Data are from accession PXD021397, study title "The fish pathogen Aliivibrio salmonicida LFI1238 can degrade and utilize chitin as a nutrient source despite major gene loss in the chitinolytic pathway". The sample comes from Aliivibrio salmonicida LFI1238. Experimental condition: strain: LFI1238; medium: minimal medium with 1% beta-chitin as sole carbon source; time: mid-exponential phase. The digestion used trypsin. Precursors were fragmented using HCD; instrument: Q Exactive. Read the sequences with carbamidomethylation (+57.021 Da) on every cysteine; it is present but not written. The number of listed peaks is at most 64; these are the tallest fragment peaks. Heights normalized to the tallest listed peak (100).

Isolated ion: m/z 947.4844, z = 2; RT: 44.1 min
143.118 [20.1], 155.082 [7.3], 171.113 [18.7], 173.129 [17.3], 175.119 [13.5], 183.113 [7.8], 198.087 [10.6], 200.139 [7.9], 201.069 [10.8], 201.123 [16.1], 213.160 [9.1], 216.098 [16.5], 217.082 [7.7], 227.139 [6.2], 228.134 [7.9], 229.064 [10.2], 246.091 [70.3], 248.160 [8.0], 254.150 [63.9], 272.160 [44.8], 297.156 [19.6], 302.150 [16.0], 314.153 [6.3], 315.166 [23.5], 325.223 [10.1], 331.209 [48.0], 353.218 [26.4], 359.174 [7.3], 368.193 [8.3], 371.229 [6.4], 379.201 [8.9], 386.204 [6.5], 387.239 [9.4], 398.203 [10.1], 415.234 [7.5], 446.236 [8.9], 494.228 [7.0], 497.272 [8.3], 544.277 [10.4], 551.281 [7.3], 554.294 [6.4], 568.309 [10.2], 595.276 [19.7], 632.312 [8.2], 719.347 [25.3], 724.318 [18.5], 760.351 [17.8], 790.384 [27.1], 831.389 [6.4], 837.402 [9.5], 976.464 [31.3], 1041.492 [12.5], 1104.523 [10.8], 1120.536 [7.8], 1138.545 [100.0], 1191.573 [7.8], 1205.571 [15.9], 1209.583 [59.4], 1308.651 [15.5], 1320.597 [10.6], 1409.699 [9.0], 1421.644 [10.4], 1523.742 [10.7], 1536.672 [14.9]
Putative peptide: GITVNTVAPGFIETDMTK
Certainty: very high, 99%
PTMs: none
Chemical formula: C83H136N20O28S
Monoisotopic mass: 1892.9554 Da
Error: -0.6 ppm
Matched intensity: 59%
Backbone bonds with an ion: 14 of 17
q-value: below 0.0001
Protein: 3-oxoacyl-[acyl-carrier-protein] reductase (fabG, B6EJ00)
Precursor neutral mass: 1892.954 Da
Order not shown by the fragments: G1-I2, G10-F11, T17-K18
Ion assignments:
143.118 [20.1] [a2], 155.082 [7.3] [int(PG)], 171.113 [18.7] [b2], 173.129 [17.3] [int(TV-CO)], 175.119 [13.5] [unassigned], 183.113 [7.8] [int(TV-H2O)], 198.087 [10.6] [int(NT-H2O)], 200.139 [7.9] [unassigned], 201.069 [10.8] [unassigned], 201.123 [16.1] [int(TV)], 213.160 [9.1] [unassigned], 216.098 [16.5] [int(NT)], 217.082 [7.7] [int(TD)], 227.139 [6.2] [unassigned], 228.134 [7.9] [unassigned], 229.064 [10.2] [unassigned], 246.091 [70.3] [unassigned], 248.160 [8.0] [y2], 254.150 [63.9] [b3-H2O], 272.160 [44.8] [b3], 297.156 [19.6] [int(TVN-H2O)], 302.150 [16.0] [int(PGF)], 314.153 [6.3] [unassigned], 315.166 [23.5] [int(TVN)], 325.223 [10.1] [unassigned], 331.209 [48.0] [unassigned], 353.218 [26.4] [b4-H2O], 359.174 [7.3] [unassigned], 368.193 [8.3] [unassigned], 371.229 [6.4] [b4], 379.201 [8.9] [y3], 386.204 [6.5] [int(NTVA)], 387.239 [9.4] [unassigned], 398.203 [10.1] [unassigned], 415.234 [7.5] [int(PGFI)], 446.236 [8.9] [unassigned], 494.228 [7.0] [y4], 497.272 [8.3] [unassigned], 544.277 [10.4] [int(PGFIE)], 551.281 [7.3] [unassigned], 554.294 [6.4] [unassigned], 568.309 [10.2] [b6-H2O], 595.276 [19.7] [y5], 632.312 [8.2] [unassigned], 719.347 [25.3] [unassigned], 724.318 [18.5] [y6], 760.351 [17.8] [unassigned], 790.384 [27.1] [unassigned], 831.389 [6.4] [unassigned], 837.402 [9.5] [y7], 976.464 [31.3] [unassigned], 1041.492 [12.5] [y9], 1104.523 [10.8] [unassigned], 1120.536 [7.8] [y10-H2O], 1138.545 [100.0] [y10], 1191.573 [7.8] [y11-H2O], 1205.571 [15.9] [unassigned], 1209.583 [59.4] [y11], 1308.651 [15.5] [y12], 1320.597 [10.6] [unassigned], 1409.699 [9.0] [y13], 1421.644 [10.4] [unassigned], 1523.742 [10.7] [y14], 1536.672 [14.9] [unassigned]
Further peaks fit a co-eluting peptide: MNIDTDTQWASWDGVR (2+, m/z 947.92): y1 175.119, b2 246.091, y3 331.209, b3 359.174, y4 446.236, y5 632.312, y6 719.347, y7 790.384, y8 976.464, y9 1104.523, y10 1205.571, y11 1320.597, y12 1421.644, y13 1536.672